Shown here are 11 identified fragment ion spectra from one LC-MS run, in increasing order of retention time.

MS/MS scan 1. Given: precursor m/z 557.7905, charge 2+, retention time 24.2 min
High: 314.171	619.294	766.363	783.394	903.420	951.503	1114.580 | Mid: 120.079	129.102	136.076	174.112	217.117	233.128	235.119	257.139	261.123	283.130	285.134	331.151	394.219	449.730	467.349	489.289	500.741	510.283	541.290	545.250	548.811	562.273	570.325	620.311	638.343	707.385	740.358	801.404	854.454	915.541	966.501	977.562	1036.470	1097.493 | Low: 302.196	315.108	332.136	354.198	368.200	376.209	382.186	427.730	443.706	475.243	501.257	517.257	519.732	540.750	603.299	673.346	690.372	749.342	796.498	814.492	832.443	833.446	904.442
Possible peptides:
1) YPFHKQPPT (almost certain)
Peaks accounted for: 217.12 -> y2; 314.17 -> y3; 570.33 -> y5; 707.39 -> y6; 354.20 -> y6^2; 854.45 -> y7; 427.73 -> y7^2; 951.50 -> y8; 261.12 -> b2; 545.25 -> b4; 673.35 -> b5; 801.40 -> b6; 449.73 -> b7^2; 783.39 -> b6-H2O; 233.13 -> a2; 517.26 -> a4; 382.19 -> int(PFH); 394.22 -> int(HKQ); 510.28 -> int(PFHK); 541.29 -> int(FHKQ); 638.34 -> int(PFHKQ); 120.08 -> immonium F; 136.08 -> immonium Y
Probable co-eluting peptide: NPHFGSHRY (2+, m/z 557.76): 475.24 -> y3; 562.27 -> y4; 619.29 -> y5; 766.36 -> y6; 903.42 -> y7

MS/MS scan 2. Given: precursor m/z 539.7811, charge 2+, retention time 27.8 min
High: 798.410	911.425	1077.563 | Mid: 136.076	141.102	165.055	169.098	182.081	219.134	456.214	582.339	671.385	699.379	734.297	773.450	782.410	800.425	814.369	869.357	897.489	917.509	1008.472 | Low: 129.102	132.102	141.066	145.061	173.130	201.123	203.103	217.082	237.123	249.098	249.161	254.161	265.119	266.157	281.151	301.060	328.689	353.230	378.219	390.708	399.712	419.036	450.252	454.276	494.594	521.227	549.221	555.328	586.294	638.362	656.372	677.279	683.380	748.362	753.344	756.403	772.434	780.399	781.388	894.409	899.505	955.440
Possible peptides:
1) RPVTQTDVY (almost certain)
Peaks accounted for: 182.08 -> y1; 281.15 -> y2; 254.16 -> b2; 353.23 -> b3; 454.28 -> b4; 582.34 -> b5; 683.38 -> b6; 798.41 -> b7; 399.71 -> b7^2; 897.49 -> b8; 780.40 -> b7-H2O; 781.39 -> b7-NH3; 390.71 -> b7-H2O^2; 136.08 -> immonium Y

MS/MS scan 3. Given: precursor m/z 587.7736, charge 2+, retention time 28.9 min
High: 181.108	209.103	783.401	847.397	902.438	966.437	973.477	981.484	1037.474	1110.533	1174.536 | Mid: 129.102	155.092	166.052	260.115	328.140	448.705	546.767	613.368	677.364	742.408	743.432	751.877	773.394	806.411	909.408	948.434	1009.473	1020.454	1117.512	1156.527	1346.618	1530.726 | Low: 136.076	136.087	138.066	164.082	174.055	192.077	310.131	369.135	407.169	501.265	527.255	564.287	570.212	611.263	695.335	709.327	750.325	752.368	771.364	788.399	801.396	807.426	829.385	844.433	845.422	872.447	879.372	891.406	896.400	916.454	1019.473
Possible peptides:
1) GHACELREIM[+15.9949] (highly likely)
Peaks accounted for: 166.05 -> y1; 564.29 -> y4; 677.36 -> y5; 806.41 -> y6; 909.41 -> y7; 1117.51 -> y9; 369.14 -> b4; 611.26 -> b6; 896.40 -> b8; 448.71 -> b8^2; 1009.47 -> b9; 613.37 -> y5-CH4SO; 742.41 -> y6-CH4SO; 788.40 -> y6-H2O; 845.42 -> y7-CH4SO; 891.41 -> y7-H2O; 916.45 -> y8-CH4SO; 750.33 -> b7-NH3; 879.37 -> b8-NH3; 1174.54 -> prec

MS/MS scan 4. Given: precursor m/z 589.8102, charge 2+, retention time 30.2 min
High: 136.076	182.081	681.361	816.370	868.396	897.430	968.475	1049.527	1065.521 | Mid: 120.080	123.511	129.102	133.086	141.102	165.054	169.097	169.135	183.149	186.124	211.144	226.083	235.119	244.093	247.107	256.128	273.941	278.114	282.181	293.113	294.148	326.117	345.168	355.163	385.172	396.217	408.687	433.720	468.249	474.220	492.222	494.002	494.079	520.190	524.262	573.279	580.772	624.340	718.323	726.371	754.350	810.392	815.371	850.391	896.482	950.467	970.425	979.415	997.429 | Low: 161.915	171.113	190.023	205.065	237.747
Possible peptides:
1) LPASEGVGKGTY (almost certain)
Peaks accounted for: 182.08 -> y1; 468.25 -> y4; 624.34 -> y6; 681.36 -> y7; 810.39 -> y8; 897.43 -> y9; 968.48 -> y10; 1065.52 -> y11; 211.14 -> b2; 282.18 -> b3; 896.48 -> b10; 950.47 -> y10-H2O; 524.26 -> y11-H2O^2; 183.15 -> a2; 141.10 -> int(PA-CO); 169.10 -> int(PA); 186.12 -> int(GK); 256.13 -> int(PAS); 385.17 -> int(PASE); 136.08 -> immonium Y

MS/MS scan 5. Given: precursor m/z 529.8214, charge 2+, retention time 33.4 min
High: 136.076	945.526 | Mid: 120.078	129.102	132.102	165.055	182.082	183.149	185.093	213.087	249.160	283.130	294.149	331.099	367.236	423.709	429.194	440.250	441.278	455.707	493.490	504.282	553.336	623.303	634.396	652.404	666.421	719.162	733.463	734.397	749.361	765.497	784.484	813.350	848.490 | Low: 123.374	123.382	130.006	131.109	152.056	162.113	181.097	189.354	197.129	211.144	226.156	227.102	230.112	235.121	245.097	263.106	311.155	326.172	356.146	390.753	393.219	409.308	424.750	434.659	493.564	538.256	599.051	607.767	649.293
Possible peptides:
1) LPDVKIVKM[+15.9949] (almost certain)
Peaks accounted for: 294.15 -> y2; 393.22 -> y3; 634.40 -> y5; 733.46 -> y6; 367.24 -> y6^2; 848.49 -> y7; 424.75 -> y7^2; 211.14 -> b2; 326.17 -> b3; 553.34 -> b5; 666.42 -> b6; 765.50 -> b7; 183.15 -> a2; 440.25 -> int(PDVK); 652.40 -> int(PDVKIV)

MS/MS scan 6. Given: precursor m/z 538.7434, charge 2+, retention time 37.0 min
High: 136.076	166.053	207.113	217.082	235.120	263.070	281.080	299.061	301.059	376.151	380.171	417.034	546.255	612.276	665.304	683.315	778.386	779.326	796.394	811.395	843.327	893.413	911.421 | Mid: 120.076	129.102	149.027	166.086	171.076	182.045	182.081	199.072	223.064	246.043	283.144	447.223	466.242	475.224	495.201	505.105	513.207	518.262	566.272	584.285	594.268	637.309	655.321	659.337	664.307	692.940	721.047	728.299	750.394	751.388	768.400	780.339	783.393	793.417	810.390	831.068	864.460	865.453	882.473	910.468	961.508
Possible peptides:
1) HPYDVAIDM[+15.9949] (almost certain)
Peaks accounted for: 166.05 -> y1; 281.08 -> y2; 235.12 -> b2; 513.21 -> b4; 612.28 -> b5; 683.32 -> b6; 796.39 -> b7; 911.42 -> b8; 217.08 -> y2-CH4SO; 263.07 -> y2-H2O; 376.15 -> y3-H2O; 546.26 -> y5-H2O; 380.17 -> b3-H2O; 495.20 -> b4-H2O; 594.27 -> b5-H2O; 665.30 -> b6-H2O; 778.39 -> b7-H2O; 893.41 -> b8-H2O; 584.29 -> a5; 655.32 -> a6; 768.40 -> a7; 659.34 -> int(PYDVAI); 136.08 -> immonium Y

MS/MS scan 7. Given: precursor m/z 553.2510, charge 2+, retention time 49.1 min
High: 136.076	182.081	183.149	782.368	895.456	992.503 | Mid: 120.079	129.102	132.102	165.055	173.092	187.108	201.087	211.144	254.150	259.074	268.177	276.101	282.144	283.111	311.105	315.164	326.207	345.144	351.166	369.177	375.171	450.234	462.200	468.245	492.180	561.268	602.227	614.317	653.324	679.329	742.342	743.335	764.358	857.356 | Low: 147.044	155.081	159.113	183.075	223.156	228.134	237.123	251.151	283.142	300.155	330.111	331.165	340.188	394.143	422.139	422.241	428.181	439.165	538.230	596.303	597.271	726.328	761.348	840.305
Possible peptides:
1) EAVSVQM[+15.9949]YY (almost certain)
Peaks accounted for: 182.08 -> y1; 345.14 -> y2; 492.18 -> y3; 201.09 -> b2; 300.16 -> b3; 614.32 -> b6; 761.35 -> b7; 428.18 -> y3-CH4SO; 602.23 -> y4-H2O; 742.34 -> y6-CH4SO; 183.08 -> b2-H2O; 282.14 -> b3-H2O; 369.18 -> b4-H2O; 468.25 -> b5-H2O; 596.30 -> b6-H2O; 743.34 -> b7-H2O; 173.09 -> a2; 315.16 -> int(SVQ); 375.17 -> int(VQM[+15.9949]); 439.17 -> int(QM[+15.9949]Y); 462.20 -> int(SVQM[+15.9949]); 538.23 -> int(VQM[+15.9949]Y); 136.08 -> immonium Y

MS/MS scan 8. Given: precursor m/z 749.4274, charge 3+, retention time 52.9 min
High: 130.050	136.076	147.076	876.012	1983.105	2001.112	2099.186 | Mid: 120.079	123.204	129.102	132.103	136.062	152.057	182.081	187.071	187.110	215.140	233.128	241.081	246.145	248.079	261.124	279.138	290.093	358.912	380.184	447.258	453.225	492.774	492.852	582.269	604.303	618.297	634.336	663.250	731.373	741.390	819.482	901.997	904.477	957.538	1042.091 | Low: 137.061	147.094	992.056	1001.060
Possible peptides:
1) YPSEKSLVKLHKQVIYSVQ (highly likely)
Peaks accounted for: 147.08 -> y1; 246.15 -> y2; 1042.09 -> y18^2; 261.12 -> b2; 904.48 -> b8; 876.01 -> b15^2; 957.54 -> b16^2; 2001.11 -> b17; 1001.06 -> b17^2; 130.05 -> y1-NH3; 1983.11 -> b17-H2O; 992.06 -> b17-H2O^2; 233.13 -> a2; 136.08 -> immonium Y

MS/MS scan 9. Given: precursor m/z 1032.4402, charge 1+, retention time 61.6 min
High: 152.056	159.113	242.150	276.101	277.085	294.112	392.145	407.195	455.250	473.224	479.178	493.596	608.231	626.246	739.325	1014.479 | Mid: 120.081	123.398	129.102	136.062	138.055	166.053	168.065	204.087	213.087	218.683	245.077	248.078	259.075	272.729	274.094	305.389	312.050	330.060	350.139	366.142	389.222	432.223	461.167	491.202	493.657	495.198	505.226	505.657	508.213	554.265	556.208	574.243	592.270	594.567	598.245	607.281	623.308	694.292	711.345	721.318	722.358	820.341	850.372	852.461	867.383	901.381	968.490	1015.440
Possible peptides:
1) SFDEFIQM[+15.9949] (almost certain)
Peaks accounted for: 166.05 -> y1; 294.11 -> y2; 407.20 -> y3; 554.27 -> y4; 350.14 -> b3; 479.18 -> b4; 626.25 -> b5; 739.33 -> b6; 867.38 -> b7; 276.10 -> y2-H2O; 461.17 -> b4-H2O; 608.23 -> b5-H2O; 721.32 -> b6-H2O; 850.37 -> b7-NH3; 392.15 -> int(FDE); 505.23 -> int(DEFI); 120.08 -> immonium F

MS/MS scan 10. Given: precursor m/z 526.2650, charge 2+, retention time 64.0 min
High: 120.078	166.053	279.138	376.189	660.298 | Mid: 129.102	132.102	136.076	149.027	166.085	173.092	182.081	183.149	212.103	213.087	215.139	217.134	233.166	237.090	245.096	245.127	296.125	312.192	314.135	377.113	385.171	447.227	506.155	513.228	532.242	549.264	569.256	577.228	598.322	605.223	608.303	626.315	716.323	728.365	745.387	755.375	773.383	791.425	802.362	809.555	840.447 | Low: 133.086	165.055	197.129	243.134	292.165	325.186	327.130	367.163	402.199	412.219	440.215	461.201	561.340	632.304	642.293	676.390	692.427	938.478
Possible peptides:
1) FPDTAQLLM[+15.9949] (almost certain)
Peaks accounted for: 166.05 -> y1; 279.14 -> y2; 245.13 -> b2; 461.20 -> b4; 532.24 -> b5; 660.30 -> b6; 773.38 -> b7; 215.14 -> y2-CH4SO; 840.45 -> y8-CH4SO; 642.29 -> b6-H2O; 755.38 -> b7-H2O; 217.13 -> a2; 632.30 -> a6; 745.39 -> a7; 296.13 -> int(PDT-H2O); 314.14 -> int(PDT); 385.17 -> int(PDTA); 513.23 -> int(PDTAQ); 626.32 -> int(PDTAQL)

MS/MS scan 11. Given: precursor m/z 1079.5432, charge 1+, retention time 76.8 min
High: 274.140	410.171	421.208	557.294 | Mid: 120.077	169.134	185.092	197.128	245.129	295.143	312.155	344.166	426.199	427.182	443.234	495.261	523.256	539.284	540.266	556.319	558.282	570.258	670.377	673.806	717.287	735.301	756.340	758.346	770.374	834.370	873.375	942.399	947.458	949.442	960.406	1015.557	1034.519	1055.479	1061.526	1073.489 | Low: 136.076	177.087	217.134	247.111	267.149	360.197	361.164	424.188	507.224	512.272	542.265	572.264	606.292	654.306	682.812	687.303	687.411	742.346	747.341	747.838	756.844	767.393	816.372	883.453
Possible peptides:
1) FFDIPVDNL (highly likely)
Peaks accounted for: 557.29 -> y5; 670.38 -> y6; 295.14 -> b2; 410.17 -> b3; 523.26 -> b4; 539.28 -> y5-H2O; 540.27 -> y5-NH3; 767.39 -> y7-H2O; 267.15 -> a2; 495.26 -> a4; 1061.53 -> prec-H2O; 312.16 -> int(PVD); 426.20 -> int(PVDN)

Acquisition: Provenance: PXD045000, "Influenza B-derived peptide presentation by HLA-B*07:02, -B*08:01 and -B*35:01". Origin (species): Homo sapiens. The study identifies influenza B virus peptides presented by HLA-B*07:02, -B*08:01 and -B*35:01, using C1R B-lymphoblastoid cells transfected with each allele, infected with influenza B or left uninfected, and profiling HLA class I immunopeptidomes. This deposit holds the uninfected C1R.B*07:02 and C1R.B*35:01 samples, each split into 9 peptide fraction pools. The sample: strain: C1R.B*35:01; material: B-lymphoblastoid cells; genotype: transfected with HLA-B*35:01; treatment: uninfected; extract: HLA class I peptides immunopurified with W6/32 antibody; fraction: pool 9. These peptides were analyzed without prior protease digestion. The mass spectrometer was Q Exactive.